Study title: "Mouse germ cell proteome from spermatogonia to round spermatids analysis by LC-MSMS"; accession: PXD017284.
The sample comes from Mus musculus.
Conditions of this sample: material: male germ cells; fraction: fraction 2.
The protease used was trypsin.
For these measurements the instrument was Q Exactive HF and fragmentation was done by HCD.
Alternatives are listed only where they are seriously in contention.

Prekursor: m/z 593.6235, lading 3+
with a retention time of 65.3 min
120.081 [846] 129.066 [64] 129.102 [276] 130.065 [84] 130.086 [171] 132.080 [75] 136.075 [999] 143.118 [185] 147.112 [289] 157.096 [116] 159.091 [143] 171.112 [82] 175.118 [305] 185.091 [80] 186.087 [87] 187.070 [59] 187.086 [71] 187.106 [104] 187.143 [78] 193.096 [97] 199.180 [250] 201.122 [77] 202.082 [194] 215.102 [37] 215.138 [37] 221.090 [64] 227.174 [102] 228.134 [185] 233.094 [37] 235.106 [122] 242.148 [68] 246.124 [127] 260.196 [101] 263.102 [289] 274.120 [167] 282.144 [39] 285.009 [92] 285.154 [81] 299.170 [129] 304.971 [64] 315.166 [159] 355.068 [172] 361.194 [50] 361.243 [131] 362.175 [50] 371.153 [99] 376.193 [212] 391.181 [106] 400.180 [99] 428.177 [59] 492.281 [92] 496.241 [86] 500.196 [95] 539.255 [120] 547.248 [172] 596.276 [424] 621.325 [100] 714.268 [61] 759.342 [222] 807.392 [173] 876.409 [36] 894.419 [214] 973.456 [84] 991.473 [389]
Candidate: FDVQGLQPSGEEMTLK
Estimated confidence: near certain
Mods: none
Monoisotopic mass: 1777.8557 Da
Mass error: -3.9 ppm
Matched intensity: 41%
Backbone bonds with an ion: 10 of 15
Protein: Ubiquitin-like modifier-activating enzyme 1 Y (Uba1y, P31254)
Location: 958-973
Peaks accounted for:
120.081 [846](imm(F)) 129.066 [64](?) 129.102 [276](y1-H2O) 130.065 [84](?) 130.086 [171](y1-NH3) 132.080 [75](?) 136.075 [999](?) 143.118 [185](?) 147.112 [289](y1) 157.096 [116](?) 159.091 [143](?) 171.112 [82](?) 175.118 [305](?) 185.091 [80](?) 186.087 [87](?) 187.070 [59](?) 187.086 [71](?) 187.106 [104](?) 187.143 [78](?) 193.096 [97](?) 199.180 [250](?) 201.122 [77](?) 202.082 [194](?) 215.102 [37](?) 215.138 [37](?) 221.090 [64](?) 227.174 [102](?) 228.134 [185](?) 233.094 [37](?) 235.106 [122](a2) 242.148 [68](?) 246.124 [127](?) 260.196 [101](y2) 263.102 [289](b2) 274.120 [167](?) 282.144 [39](?) 285.009 [92](?) 285.154 [81](internal VQG) 299.170 [129](internal QGL) 304.971 [64](?) 315.166 [159](?) 355.068 [172](?) 361.194 [50](?) 361.243 [131](y3) 362.175 [50](?) 371.153 [99](internal PSGE) 376.193 [212](?) 391.181 [106](?) 400.180 [99](internal DVQG) 428.177 [59](?) 492.281 [92](y4) 496.241 [86](y9(2+)) 500.196 [95](internal PSGEE) 539.255 [120](?) 547.248 [172](b5) 596.276 [424](?) 621.325 [100](y5) 714.268 [61](?) 759.342 [222](?) 807.392 [173](y7) 876.409 [36](y8-H2O) 894.419 [214](y8) 973.456 [84](y9-H2O) 991.473 [389](y9)